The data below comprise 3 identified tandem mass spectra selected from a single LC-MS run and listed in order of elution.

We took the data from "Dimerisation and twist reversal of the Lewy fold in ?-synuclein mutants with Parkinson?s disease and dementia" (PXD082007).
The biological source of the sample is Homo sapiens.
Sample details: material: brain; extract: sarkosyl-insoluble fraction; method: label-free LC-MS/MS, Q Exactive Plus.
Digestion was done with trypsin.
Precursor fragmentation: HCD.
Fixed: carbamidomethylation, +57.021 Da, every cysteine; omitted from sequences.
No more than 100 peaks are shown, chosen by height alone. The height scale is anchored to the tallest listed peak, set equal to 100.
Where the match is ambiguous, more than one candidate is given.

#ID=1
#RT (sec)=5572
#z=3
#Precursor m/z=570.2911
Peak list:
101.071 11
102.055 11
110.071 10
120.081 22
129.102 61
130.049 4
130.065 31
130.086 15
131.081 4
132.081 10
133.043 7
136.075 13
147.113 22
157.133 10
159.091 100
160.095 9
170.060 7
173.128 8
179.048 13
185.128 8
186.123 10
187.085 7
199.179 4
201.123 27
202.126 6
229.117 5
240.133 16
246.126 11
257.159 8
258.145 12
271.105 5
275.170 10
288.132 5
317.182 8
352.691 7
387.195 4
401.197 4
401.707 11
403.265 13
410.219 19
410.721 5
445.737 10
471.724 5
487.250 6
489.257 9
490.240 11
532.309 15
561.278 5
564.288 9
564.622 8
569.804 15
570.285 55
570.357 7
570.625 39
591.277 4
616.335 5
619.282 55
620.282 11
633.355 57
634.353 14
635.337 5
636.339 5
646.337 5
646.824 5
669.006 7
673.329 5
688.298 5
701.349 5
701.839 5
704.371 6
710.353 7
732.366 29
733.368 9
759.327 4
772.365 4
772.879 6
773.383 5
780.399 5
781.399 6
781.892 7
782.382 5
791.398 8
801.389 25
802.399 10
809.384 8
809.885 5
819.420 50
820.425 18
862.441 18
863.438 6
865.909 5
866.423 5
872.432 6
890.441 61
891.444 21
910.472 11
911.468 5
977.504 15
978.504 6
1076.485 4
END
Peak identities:
immonium Q 101.071
immonium E 102.055
immonium F 120.081
y1-H2O+ 129.102
y1-NH3+ 130.086
y1+ 147.113
immonium W 159.091
immonium W M+1 160.095
internal LS-CO 173.128
internal LS 201.123
internal LS M+1 202.126
y2-H2O+ 257.159
y2-NH3+ 258.145
y2+ 275.170
internal WT 288.132
y5++ 317.182
b7-H2O++ 401.197
y6-NH3++ 401.707
y3+ 403.265
y6++ 410.219
y6++ M+1 410.721
y7++ 445.737
internal TEKQ 487.250
y8++ 489.257
b4+ 490.240
y4+ 532.309
parent-H2O+++ 564.288
parent-H2O+++ M+1 564.622
y5-NH3+ 616.335
b5+ 619.282
b5+ M+1 620.282
y5+ 633.355
y5+ M+1 634.353
a6+ 704.371
b6+ 732.366
b6+ M+1 733.368
b13-H2O++ 772.879
b13-H2O++ M+1 773.383
b7-H2O+ 801.389
b7-H2O+ M+1 802.399
a8+ 862.441
a8+ M+1 863.438
b8-H2O+ 872.432
b8+ 890.441
b8+ M+1 891.444
y8+ 977.504
y8+ M+1 978.504
Rank 1: GRFEELSAWTEKQK
Match confidence: confident
Lower-ranked matches: none found
Chemical formula: C76H117N21O24
Monoisotopic mass: 1707.8580 Da
From protein: Optineurin (OPTN, Q96CV9)
Protein's organism: Homo sapiens
Precursor neutral mass: 1707.851 Da

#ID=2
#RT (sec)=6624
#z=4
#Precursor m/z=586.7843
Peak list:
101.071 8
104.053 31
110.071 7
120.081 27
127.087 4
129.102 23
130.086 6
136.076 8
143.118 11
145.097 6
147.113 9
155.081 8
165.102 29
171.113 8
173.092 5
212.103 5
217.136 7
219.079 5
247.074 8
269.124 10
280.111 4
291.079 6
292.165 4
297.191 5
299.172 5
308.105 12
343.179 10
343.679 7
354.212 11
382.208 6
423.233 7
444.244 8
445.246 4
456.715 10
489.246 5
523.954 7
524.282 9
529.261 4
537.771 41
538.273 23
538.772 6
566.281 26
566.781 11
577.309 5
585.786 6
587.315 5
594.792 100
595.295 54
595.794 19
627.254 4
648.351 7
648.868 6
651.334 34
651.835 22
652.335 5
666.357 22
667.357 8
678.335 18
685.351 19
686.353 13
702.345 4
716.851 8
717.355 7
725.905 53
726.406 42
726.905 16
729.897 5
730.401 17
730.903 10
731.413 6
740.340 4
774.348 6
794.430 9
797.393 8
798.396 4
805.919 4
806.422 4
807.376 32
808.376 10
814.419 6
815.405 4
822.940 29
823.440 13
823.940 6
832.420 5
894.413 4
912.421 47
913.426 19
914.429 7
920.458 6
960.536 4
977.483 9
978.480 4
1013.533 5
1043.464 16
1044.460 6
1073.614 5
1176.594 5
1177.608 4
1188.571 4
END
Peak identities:
immonium Q 101.071
immonium M 104.053
immonium H 110.071
y1-H2O+ 129.102
y1-NH3+ 130.086
internal LG-CO 143.118
a2+ 145.097
y1+ 147.113
b2-H2O+ 155.081
internal LG 171.113
b2+ 173.092
internal GGP 212.103
internal MD-CO 219.079
internal MD 247.074
internal GGPG 269.124
b4+ 423.233
b9++ 456.715
y8++ 489.246
b5+ 524.282
y9-NH3++ 529.261
y9++ 537.771
y9++ M+1 538.273
y9++ M+2 538.772
y10++ 566.281
y10++ M+1 566.781
b6-H2O+ 577.309
y11++ 594.792
y11++ M+1 595.295
y11++ M+2 595.794
b7-H2O+ 648.351
y12++ 651.334
y12++ M+1 651.835
y12++ M+2 652.335
b7+ 666.357
b7+ M+1 667.357
y5+ 678.335
y13++ 716.851
y13++ M+1 717.355
b8+ 797.393
b8+ M+1 798.396
y6+ 807.376
y6+ M+1 808.376
b9-H2O+ 894.413
b9+ 912.421
b9+ M+1 913.426
b9+ M+2 914.429
y7+ 920.458
y8+ 977.483
y8+ M+1 978.480
b10+ 1043.464
b10+ M+1 1044.460
y11+ 1188.571
Rank 1: TAIHTAAMDMLGGPGIESQCRK
Match confidence: confident
Lower-ranked matches: none found
Chemical formula: C96H162N30O32S3
Monoisotopic mass: 2343.1134 Da
From protein: Hydroxysteroid dehydrogenase-like protein 2 (HSDL2, Q6YN16)
Protein's organism: Homo sapiens
Precursor neutral mass: 2343.108 Da

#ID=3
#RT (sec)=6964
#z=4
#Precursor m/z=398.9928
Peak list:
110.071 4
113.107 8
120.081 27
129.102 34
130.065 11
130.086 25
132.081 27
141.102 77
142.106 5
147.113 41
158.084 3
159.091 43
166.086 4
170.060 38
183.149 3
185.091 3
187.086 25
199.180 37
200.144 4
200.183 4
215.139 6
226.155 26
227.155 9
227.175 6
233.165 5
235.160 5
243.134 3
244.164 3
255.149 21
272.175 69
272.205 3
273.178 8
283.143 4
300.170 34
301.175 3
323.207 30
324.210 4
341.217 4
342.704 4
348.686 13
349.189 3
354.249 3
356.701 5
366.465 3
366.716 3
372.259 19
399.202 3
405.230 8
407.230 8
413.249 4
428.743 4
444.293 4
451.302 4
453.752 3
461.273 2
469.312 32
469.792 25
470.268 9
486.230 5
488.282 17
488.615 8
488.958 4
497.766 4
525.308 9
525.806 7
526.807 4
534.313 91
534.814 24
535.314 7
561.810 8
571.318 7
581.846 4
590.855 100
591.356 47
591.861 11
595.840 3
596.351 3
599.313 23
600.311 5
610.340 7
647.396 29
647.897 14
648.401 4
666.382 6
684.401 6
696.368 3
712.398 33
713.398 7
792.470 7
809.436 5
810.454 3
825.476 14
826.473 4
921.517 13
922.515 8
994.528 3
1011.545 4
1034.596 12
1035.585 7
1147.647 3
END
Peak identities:
y1-H2O+ 129.102
y1-NH3+ 130.086
y1+ 147.113
immonium W 159.091
internal II-CO 199.180
internal II-CO M+1 200.183
internal IE-CO 215.139
internal PK 226.155
internal II 227.175
y4++ 235.160
internal IE 243.134
a2+ 272.175
a2+ M+1 273.178
b2+ 300.170
b2+ M+1 301.175
internal PPK 323.207
internal PPK M+1 324.210
y3-H2O+ 354.249
y3+ 372.259
y4-H2O+ 451.302
y4+ 469.312
y8++ 469.792
internal IEAR 470.268
internal EARE 486.230
b8-NH3++ 497.766
y9-H2O++ 525.308
y9-H2O++ M+1 525.806
y9++ 534.313
y9++ M+1 534.814
y9++ M+2 535.314
y10-H2O++ 581.846
y10++ 590.855
y10++ M+1 591.356
y10++ M+2 591.861
y11++ 647.396
y11++ M+1 647.897
y11++ M+2 648.401
b8-NH3+ 994.528
Rank 1: LWIIEARELPPKK
Match confidence: fairly confident
Lower-ranked matches: none found
Chemical formula: C76H125N19O18
Monoisotopic mass: 1591.9450 Da
From protein: Ras/Rap GTPase-activating protein SynGAP (SYNGAP1, Q96PV0)
Protein's organism: Homo sapiens
Precursor neutral mass: 1591.942 Da